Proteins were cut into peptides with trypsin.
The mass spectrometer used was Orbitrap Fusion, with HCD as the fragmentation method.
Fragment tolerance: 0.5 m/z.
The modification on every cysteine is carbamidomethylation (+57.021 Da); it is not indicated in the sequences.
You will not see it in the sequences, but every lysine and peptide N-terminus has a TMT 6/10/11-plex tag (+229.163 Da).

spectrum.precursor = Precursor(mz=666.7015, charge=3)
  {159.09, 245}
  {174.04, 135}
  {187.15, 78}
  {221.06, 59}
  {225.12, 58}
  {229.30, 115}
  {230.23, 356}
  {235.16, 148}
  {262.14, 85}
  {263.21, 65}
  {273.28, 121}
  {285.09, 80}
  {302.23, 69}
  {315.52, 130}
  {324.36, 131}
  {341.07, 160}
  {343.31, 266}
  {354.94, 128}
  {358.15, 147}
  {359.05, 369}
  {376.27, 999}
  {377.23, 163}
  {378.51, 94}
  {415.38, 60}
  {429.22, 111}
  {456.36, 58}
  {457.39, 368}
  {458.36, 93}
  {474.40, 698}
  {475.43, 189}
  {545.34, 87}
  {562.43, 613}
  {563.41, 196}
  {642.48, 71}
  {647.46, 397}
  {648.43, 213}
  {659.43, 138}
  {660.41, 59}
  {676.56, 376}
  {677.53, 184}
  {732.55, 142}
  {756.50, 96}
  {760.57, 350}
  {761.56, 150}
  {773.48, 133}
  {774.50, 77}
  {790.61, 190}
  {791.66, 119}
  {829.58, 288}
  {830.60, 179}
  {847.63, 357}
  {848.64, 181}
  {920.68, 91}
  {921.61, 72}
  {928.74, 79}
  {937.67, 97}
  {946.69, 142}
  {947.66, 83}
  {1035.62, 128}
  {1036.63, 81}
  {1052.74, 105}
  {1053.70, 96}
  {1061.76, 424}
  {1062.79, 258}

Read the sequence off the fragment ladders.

With m/z 666.7015 and charge 3+, the precursor has a neutral mass of 1997.083 Da.

y ions in order from the C-terminus, measured from water plus a proton (19.018):
y1 376.27: +357.25 = K(+229.16)
y2 562.43: +186.16 = W
y4 790.61: +228.18 = a gap, perhaps D + L/I, or E + V, or M + P, or N + N
y5 937.67: +147.06 = F
y6 1052.74: +115.07 = D
Interval from the last y ion to the full peptide (MH+): 945.35 = a gap, not read here

b series | from N-terminus | start H+ (1.007):
b1 343.31: +342.30 = L/I with the terminal +229.16
b2 457.39: +114.08 = N
b(n) 647.46: +190.07 = a gap, not read here
b(n) 760.57: +113.11 = L/I
b(n) 847.63: +87.06 = S
b(n) 946.69: +99.06 = V
b(n) 1061.76: +115.07 = D

The steps fix LN<gap 190.07>LSVDF<gap 228.18>WK, where a mass stands for residues that they leave open. L is written for L/I.

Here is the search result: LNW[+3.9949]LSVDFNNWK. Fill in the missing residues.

190.07 Da is W[+3.9949], whose residues add up to 190.074.
228.18 Da is NN, whose residues add up to 228.086.
Peptide mass: 1997.078 Da (calculated).

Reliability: 90%
Matched peaks:
- immonium W, 159.09
- b1, 343.31
- y1, 376.27
- y1 iso1, 377.23
- b2, 457.39
- b2 iso1, 458.36
- y2, 562.43
- y2 iso1, 563.41
- b3, 647.46
- b3 iso1, 648.43
- y3-NH3, 659.43
- y3-NH3 iso1, 660.41
- y3 or y9++, 676.56
- a4, 732.55
- b4, 760.57
- b4 iso1, 761.56
- y4-NH3, 773.48
- y4-NH3 iso1, 774.50
- y4, 790.61
- y4 iso1, 791.66
- b5-H2O, 829.58
- b5, 847.63
- b5 iso1, 848.64
- b6-H2O, 928.74
- y5, 937.67
- b6, 946.69
- b6 iso1, 947.66
- y6-NH3, 1035.62
- y6-NH3 iso1, 1036.63
- y6, 1052.74
- b7, 1061.76
- b7 iso1, 1062.79